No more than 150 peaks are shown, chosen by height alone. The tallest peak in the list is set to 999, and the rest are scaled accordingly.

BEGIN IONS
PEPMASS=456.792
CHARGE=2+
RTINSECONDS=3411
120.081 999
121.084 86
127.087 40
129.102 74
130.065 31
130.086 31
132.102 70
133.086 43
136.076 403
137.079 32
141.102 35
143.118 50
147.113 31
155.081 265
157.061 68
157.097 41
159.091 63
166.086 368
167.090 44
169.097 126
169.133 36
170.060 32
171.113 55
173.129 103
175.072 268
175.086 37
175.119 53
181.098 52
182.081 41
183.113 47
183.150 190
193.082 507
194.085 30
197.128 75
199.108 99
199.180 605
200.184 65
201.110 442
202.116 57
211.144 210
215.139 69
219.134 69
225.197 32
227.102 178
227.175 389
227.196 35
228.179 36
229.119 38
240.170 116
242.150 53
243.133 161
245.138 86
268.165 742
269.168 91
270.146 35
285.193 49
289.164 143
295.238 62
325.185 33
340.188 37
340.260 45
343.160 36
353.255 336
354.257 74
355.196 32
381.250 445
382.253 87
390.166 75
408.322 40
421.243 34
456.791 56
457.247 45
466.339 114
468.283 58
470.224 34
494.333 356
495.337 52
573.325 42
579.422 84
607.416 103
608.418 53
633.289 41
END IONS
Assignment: LILPGLISS (very likely)
Modifications: none; Elemental formula: C43H77N9O12; Neutral mass: 911.569 Da; Cleavage: one end was not made by the enzyme; Order not shown by the fragments: P4-G5
Labelled peaks: {"193.082": "y2", "573.325": "y6", "227.175": "b2", "340.260": "b3", "494.333": "b5", "607.416": "b6", "175.072": "y2-18", "199.180": "a2", "466.339": "a5", "579.422": "a6", "456.791": "precursor^2+", "268.165": "LPG internal", "381.250": "ILPG internal", "468.283": "PGLIS internal", "194.085": "y2 iso1", "200.184": "a2 iso1", "228.179": "b2 iso1", "269.168": "LPG internal iso1", "382.253": "ILPG internal iso1", "495.337": "b5 iso1", "608.418": "b6 iso1"}

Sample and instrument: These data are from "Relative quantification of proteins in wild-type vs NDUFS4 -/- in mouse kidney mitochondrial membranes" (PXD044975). Species of origin: Mus musculus. Sample details: material: kidney mitochondrial membranes; genotype: Ndufs4 knockout (-/-); health: Leigh syndrome model; time: age 4-5 weeks. The digesting enzyme was trypsin. Fragmentation: HCD; instrument: Q Exactive HF.